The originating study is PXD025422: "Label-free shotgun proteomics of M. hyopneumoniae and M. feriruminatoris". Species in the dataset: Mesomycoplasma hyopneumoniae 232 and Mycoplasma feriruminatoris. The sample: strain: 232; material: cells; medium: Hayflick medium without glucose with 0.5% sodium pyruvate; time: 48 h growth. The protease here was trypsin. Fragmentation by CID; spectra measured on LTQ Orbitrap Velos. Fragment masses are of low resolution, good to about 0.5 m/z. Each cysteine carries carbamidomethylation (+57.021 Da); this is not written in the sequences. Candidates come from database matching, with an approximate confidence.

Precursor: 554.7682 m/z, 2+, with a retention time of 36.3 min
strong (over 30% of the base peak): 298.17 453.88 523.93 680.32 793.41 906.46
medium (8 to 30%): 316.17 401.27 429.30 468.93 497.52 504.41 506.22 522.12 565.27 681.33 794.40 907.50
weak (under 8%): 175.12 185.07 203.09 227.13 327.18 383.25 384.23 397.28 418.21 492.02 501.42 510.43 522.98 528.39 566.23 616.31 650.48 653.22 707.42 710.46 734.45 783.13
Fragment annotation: 418.21 -> y3; 565.27 -> y4; 680.32 -> y5; 793.41 -> y6; 397.28 -> y6++; 906.46 -> y7; 453.88 -> y7++; 504.41 -> y8++; 203.09 -> b2; 316.17 -> b3; 429.30 -> b4; 185.07 -> b2-H2O; 298.17 -> b3-H2O; 401.27 -> a4 or y3-NH3; 566.23 -> y4 M+1; 681.33 -> y5 M+1; 794.40 -> y6 M+1; 907.50 -> y7 M+1
What it could be:
1. TTLIDM(+15.99)QDR	99%
Elemental formula: C44H77N13O18S | Calculated mass: 1107.5230 Da | Bond coverage: 6 of 8 | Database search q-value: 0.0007 | Protein match: NADH oxidase (NOxase) (nox, Q601A3) | Location: 175-183